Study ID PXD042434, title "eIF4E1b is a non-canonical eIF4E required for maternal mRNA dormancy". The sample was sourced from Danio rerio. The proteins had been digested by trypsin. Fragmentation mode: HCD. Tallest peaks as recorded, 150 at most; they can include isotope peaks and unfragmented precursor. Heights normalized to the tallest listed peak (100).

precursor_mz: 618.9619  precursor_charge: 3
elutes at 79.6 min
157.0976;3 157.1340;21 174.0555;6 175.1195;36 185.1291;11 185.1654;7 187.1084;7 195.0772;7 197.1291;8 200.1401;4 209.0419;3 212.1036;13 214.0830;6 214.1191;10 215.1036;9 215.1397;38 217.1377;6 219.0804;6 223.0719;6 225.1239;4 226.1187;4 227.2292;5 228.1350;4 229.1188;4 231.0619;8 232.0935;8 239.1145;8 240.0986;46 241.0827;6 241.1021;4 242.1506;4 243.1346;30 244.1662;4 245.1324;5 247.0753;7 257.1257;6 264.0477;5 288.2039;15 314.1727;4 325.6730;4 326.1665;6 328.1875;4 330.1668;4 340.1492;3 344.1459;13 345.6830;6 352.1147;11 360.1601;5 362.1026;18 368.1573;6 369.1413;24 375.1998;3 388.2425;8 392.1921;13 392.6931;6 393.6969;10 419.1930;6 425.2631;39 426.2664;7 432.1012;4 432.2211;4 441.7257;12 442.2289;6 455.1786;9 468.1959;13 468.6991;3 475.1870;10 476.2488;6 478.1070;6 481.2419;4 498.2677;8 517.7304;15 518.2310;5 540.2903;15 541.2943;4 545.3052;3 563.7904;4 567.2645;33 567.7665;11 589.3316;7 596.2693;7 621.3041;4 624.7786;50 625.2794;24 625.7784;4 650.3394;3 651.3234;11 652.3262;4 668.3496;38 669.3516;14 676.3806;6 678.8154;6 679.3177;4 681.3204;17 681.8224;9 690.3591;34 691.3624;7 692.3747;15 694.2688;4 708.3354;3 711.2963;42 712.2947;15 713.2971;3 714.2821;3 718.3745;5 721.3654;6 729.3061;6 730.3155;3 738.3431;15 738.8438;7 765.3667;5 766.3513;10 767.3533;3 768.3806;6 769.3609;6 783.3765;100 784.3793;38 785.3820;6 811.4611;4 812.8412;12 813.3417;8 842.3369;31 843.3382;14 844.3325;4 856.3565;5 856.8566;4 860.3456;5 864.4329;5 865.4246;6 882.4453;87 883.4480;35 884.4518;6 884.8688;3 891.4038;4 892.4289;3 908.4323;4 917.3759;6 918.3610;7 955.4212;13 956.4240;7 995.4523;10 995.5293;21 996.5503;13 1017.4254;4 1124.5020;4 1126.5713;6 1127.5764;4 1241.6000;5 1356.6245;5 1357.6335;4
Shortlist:
  QQELDDMLVDQDHLR (almost certain)
Modifications: none; Chemical formula: C76H123N23O29S; Calculated monoisotopic mass: 1853.8578 Da; Share of listed intensity explained: 62%; Bond coverage: 12 of 14; Neutral mass: 1853.864 Da; Termini: one end was not made by the enzyme; Residues the ladder does not order: E3-L4
Peak identities: 175.1195 is y1 | 288.2039 is y2 | 425.2631 is y3 | 540.2903 is y4 | 668.3496 is y5 | 783.3765 is y6 | 392.1921 is y6^2 | 882.4453 is y7 | 441.7257 is y7^2 | 995.5293 is y8 | 498.2677 is y8^2 | 1126.5713 is y9 | 563.7904 is y9^2 | 1241.6000 is y10 | 621.3041 is y10^2 | 1356.6245 is y11 | 678.8154 is y11^2 | 257.1257 is b2 | 729.3061 is b6 | 860.3456 is b7 | 650.3394 is y5-H2O | 651.3234 is y5-NH3 | 325.6730 is y5-H2O^2 | 326.1665 is y5-NH3^2 | 765.3667 is y6-H2O | 766.3513 is y6-NH3 | 864.4329 is y7-H2O | 865.4246 is y7-NH3 | 239.1145 is b2-H2O | 240.0986 is b2-NH3 | 368.1573 is b3-H2O | 369.1413 is b3-NH3 | 481.2419 is b4-H2O | 596.2693 is b5-H2O | 711.2963 is b6-H2O | 842.3369 is b7-H2O | 955.4212 is b8-H2O | 187.1084 is internal VD-CO | 215.1036 is internal VD | 215.1397 is internal EL-CO | 217.1377 is internal ML-CO | 219.0804 is internal DM-CO | 225.1239 is internal EL-H2O | 229.1188 is internal LD | 231.0619 is internal DD | 243.1346 is internal EL | 245.1324 is internal ML | 247.0753 is internal DM | 328.1875 is internal LVD | 344.1459 is internal LDD | 360.1601 is internal DML | 362.1026 is internal DDM | 475.1870 is internal LDDM | 241.1021 is b2-NH3 iso1 | 392.6931 is y6^2 iso1 | 426.2664 is y3 iso1 | 442.2289 is y7^2 iso1 | 541.2943 is y4 iso1 | 652.3262 is y5-NH3 iso1 | 669.3516 is y5 iso1 | 679.3177 is y11^2 iso1 | 712.2947 is b6-H2O iso1 | 713.2971 is b6-H2O iso2 | 730.3155 is b6 iso1 | 767.3533 is y6-NH3 iso1 | 784.3793 is y6 iso1 | 785.3820 is y6 iso2 | 843.3382 is b7-H2O iso1 | 883.4480 is y7 iso1 | 884.4518 is y7 iso2 | 956.4240 is b8-H2O iso1 | 1127.5764 is y9 iso1 | 1357.6335 is y11 iso1